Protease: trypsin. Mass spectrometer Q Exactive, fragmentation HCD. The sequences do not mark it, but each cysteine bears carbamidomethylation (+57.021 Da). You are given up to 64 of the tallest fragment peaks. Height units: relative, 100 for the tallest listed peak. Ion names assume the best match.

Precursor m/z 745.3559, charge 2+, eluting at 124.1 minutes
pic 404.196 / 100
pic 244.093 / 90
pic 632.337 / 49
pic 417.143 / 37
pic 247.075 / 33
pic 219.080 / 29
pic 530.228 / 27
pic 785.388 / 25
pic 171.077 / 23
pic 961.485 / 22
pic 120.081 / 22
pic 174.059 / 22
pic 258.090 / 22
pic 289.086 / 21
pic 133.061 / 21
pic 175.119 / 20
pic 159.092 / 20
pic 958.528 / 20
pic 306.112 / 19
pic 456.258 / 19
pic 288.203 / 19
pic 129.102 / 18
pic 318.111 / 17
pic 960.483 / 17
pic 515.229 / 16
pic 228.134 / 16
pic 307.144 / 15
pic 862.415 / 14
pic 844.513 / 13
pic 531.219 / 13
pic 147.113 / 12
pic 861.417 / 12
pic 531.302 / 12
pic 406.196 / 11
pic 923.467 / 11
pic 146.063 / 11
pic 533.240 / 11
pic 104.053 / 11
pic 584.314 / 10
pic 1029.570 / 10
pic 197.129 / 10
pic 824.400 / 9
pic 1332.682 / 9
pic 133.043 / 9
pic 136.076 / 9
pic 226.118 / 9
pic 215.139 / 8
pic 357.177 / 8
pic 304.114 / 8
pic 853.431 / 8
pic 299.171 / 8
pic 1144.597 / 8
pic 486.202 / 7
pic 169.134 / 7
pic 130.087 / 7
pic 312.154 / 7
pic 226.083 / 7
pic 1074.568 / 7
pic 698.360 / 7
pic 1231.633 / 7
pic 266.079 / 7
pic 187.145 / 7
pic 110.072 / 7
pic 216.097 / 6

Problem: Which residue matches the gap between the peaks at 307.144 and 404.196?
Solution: The separation is 97.052, consistent with proline (P) at residue mass 97.053.

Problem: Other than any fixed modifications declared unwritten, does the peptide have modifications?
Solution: Yes, it bears acetylation on the N-terminus.

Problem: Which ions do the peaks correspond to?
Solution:
147.11 → y1 +K
307.14 → y2 +C
404.20 → y3 +P
533.24 → y4 +E
861.42 → y7 +NTL
960.48 → y8 +V
174.06 → b1 +[Acetyl]-M
289.09 → b2 +D
417.14 → b3 +Q
530.23 → b4 +I
129.10 → y1-H2O
130.09 → y1-NH3
515.23 → y4-H2O
146.06 → a1
357.18 → internal-DQI
104.05 → immonium M
133.04 → immonium C(cam)

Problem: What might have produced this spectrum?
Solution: [Acetyl]-MDQIVNTLEPCK
Confidence: high, 99%

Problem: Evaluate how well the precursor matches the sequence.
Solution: Referenced to the computed m/z of 745.3549, the error is +1.3 ppm.

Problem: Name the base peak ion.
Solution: m/z 404.196 represents y3, namely the last 3 residues (PCK), charge 1+.